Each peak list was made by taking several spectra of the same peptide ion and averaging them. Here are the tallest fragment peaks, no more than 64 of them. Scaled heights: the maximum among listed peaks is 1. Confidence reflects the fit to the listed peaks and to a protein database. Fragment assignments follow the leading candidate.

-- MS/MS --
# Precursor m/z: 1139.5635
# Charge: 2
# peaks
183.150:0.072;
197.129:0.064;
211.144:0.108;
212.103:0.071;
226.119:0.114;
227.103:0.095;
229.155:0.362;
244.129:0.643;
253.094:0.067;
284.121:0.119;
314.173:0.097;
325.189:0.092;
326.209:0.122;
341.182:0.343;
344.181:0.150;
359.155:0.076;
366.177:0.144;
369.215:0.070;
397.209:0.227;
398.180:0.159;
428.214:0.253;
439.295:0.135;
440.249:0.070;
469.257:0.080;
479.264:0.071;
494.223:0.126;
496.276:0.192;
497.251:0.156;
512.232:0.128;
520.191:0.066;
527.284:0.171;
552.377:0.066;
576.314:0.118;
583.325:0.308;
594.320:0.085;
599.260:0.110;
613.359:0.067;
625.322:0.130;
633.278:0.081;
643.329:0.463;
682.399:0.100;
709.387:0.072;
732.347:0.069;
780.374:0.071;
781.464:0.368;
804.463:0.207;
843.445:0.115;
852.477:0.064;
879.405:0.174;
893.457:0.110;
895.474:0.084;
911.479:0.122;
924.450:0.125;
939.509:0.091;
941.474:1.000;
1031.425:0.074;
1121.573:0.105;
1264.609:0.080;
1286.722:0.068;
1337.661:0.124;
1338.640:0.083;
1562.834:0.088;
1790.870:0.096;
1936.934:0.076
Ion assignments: y(16) 1790.870, b(2) 212.103, b(3) 325.189, y(17)-NH3 1936.934, b(5)-H2O 599.260
Likeliest peptide: NPLYEEIADVTIRTDDQSAK
Confidence: 0.60

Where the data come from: Source species: Escherichia coli. Fragmentation method: HCD.